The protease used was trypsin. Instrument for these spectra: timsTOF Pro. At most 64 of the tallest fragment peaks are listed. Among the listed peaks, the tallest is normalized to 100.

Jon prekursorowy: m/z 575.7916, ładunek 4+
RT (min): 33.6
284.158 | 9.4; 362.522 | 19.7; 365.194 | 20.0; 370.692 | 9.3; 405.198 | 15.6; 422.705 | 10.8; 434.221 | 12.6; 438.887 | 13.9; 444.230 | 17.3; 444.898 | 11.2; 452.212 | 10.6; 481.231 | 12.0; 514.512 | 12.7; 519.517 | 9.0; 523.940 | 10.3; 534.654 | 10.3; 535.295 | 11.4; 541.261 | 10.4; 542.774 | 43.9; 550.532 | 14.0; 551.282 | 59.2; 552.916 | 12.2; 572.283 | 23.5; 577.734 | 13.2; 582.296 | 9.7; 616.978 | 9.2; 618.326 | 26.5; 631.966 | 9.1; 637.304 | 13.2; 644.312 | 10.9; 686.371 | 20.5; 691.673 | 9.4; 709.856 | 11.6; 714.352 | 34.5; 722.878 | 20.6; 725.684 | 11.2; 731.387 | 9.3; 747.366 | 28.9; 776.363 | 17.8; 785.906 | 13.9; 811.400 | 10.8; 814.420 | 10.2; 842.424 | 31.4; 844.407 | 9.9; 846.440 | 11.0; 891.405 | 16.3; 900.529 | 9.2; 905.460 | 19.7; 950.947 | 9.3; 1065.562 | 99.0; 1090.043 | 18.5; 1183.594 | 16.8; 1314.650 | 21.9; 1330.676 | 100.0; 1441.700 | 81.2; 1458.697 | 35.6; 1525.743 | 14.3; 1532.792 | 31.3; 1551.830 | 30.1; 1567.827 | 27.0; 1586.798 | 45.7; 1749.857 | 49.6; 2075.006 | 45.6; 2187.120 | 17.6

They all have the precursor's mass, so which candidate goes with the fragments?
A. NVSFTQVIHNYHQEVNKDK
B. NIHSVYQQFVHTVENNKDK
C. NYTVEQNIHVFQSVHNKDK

B

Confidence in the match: confident
Fragment annotation: 618.326 is y5 | 747.366 is y6 | 846.440 is y7 | 542.774 is y9(2+) | 1183.594 is y10 | 1330.676 is y11 | 444.230 is y11(3+) | 1586.798 is y13 | 1749.857 is y14 | 616.978 is y15(3+) | 691.673 is y17(3+) | 365.194 is b3 | 714.352 is b6 | 842.424 is b7 | 1441.700 is y12-NH3 | 434.221 is b4-H2O | 814.420 is a7